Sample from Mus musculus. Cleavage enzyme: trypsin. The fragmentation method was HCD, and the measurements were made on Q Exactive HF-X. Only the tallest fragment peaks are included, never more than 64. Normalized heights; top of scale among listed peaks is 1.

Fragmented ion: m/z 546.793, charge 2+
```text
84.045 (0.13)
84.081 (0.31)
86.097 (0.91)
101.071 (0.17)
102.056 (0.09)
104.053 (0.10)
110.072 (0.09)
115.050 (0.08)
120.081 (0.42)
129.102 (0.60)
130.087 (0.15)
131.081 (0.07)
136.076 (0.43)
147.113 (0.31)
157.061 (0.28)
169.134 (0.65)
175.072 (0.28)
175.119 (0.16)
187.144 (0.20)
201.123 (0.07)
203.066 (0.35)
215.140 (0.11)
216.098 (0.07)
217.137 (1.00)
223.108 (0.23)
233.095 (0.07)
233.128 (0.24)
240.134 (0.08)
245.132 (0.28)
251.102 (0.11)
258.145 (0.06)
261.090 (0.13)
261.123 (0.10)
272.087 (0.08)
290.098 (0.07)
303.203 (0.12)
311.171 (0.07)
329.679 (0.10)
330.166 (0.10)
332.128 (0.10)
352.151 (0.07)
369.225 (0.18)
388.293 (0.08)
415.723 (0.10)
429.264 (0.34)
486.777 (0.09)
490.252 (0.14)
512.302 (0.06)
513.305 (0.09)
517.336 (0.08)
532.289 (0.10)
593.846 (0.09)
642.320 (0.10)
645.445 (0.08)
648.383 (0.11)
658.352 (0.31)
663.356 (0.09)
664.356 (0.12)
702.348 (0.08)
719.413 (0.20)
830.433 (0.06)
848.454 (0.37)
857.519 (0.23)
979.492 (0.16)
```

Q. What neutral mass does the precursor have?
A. The neutral mass is 1091.571 Da, from (m/z − 1.00728) × 2.

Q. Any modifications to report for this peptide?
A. Nope.

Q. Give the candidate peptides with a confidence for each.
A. IMEAMEKLK
Posterior probability: 99%
Alternatives: none found

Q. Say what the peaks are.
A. 84.045 (immonium E-H2O), 84.081 (immonium K-NH3), 86.097 (immonium L/I), 102.056 (immonium E), 104.053 (immonium M), 129.102 (y_1-H2O), 130.087 (y_1-NH3), 147.113 (y_1), 217.137 (a_2), 245.132 (b_2), 332.128 (int MEA), 388.293 (y_3), 415.723 (y_7-H2O 2+), 490.252 (y_8 2+), 517.336 (y_4), 719.413 (y_6), 848.454 (y_7), 979.492 (y_8)

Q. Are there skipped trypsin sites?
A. 1 altogether: after K7.